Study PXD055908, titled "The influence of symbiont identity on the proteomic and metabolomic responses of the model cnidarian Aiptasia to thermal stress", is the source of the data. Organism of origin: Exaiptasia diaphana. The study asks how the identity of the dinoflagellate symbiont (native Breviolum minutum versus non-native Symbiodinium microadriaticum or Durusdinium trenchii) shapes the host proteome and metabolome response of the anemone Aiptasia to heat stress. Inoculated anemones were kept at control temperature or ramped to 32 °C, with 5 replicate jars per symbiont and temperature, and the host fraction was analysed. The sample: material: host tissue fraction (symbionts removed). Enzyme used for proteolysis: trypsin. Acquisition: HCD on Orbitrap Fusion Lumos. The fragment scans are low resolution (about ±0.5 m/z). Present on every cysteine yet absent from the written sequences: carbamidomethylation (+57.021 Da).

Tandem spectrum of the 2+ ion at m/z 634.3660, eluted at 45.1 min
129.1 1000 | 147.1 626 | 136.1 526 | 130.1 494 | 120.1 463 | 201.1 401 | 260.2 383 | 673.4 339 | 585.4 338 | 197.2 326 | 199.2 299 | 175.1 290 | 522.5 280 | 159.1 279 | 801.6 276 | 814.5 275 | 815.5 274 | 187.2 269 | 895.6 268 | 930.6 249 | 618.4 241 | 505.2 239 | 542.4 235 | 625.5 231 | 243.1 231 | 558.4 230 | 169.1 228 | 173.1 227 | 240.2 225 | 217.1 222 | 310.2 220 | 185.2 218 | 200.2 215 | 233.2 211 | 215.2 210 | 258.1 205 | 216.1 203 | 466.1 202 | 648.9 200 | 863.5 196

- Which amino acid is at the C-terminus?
  That is lysine (K).

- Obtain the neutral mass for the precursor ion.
  M = (m/z − 1.00728) × 2 = 1266.717 Da.

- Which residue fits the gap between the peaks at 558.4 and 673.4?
  The gap is 115.0, which matches aspartate (D), residue mass 115.0.

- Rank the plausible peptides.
  (-17.03)-QLIEKDNALLK
Estimated probability: 99%

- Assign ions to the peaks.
  129.1 is y1-H2O; 147.1 is y1; 260.2 is y2; 673.4 is y6; 197.2 is a2; 522.5 is y9^2; 801.6 is y7; 895.6 is b8; 930.6 is y8; 625.5 is prec-H2O^2; 558.4 is y5; 310.2 is a3

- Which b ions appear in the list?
  b8.

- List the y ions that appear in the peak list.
  y1, y2, y5, y6, y7, y8 and y9.

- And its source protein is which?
  EF-hand domain-containing protein (A0A913XLK2), residues 5 to 15.